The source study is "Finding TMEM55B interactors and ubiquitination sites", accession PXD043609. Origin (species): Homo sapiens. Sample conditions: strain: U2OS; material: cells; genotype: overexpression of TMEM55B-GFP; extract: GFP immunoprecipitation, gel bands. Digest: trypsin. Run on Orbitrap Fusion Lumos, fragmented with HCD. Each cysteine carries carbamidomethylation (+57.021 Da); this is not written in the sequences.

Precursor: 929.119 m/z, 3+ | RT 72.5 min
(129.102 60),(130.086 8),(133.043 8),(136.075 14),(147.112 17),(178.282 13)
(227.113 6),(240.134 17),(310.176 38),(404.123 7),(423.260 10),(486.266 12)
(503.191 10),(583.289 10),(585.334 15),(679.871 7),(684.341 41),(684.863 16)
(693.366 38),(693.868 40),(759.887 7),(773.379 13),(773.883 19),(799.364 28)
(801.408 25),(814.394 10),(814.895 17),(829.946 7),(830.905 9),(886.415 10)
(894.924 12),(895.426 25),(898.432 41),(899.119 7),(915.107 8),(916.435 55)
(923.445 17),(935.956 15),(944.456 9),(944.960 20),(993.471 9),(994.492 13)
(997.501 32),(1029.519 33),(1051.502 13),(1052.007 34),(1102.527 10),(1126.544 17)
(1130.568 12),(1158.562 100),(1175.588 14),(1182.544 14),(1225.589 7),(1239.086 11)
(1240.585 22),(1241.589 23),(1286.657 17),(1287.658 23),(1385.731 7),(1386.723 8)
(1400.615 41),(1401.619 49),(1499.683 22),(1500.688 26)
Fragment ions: y1 +K = 147.112, y2 +Y = 310.176, y3 +L = 423.260, y4 +C = 583.289, y5 +T = 684.341, y6 +D = 799.364, y7 +V = 898.432, y8 +V = 997.501, y9 +E = 1126.544, y10 +N = 1240.585, y11 +C = 1400.615, y12 +V = 1499.683, y13²⁺ +K = 814.394, b4 = 486.266, b5 +V = 585.334, b7 +TD = 801.408, b8 +D = 916.435, b9 +L = 1029.519, b10 +E = 1158.562, b11 +K = 1286.657, b12 +V = 1385.731, b12²⁺ = 693.366, b13²⁺ +C = 773.379, b15²⁺ +NE = 894.924, b16²⁺ +V = 944.456, b18²⁺ +VD = 1051.502, y1-H2O = 129.102, y1-NH3 = 130.086, b2-NH3 = 227.113, b15-NH3²⁺ = 886.415, a10 = 1130.568, precursor-NH3³⁺ = 923.445, internal CNE = 404.123, internal VCNE = 503.191, imm. C(cam) = 133.043, imm. Y = 136.075, b12²⁺+i = 693.868, b13²⁺+i = 773.883, y13²⁺+i = 814.895, b15²⁺+i = 895.426, y10+i = 1241.589, b11+i = 1287.658, b12+i = 1386.723, y11+i = 1401.619, y12+i = 1500.688
Potential peptides:
1. SRLEVTDDLEKVCNEVVDTCLYK: 99%
Formula: C117H193N31O43S2
Calculated monoisotopic mass: 2784.3310 Da
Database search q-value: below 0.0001
From protein: Protein phosphatase 1A (PPM1A, P35813)
Position in protein: 256-278
Species: Homo sapiens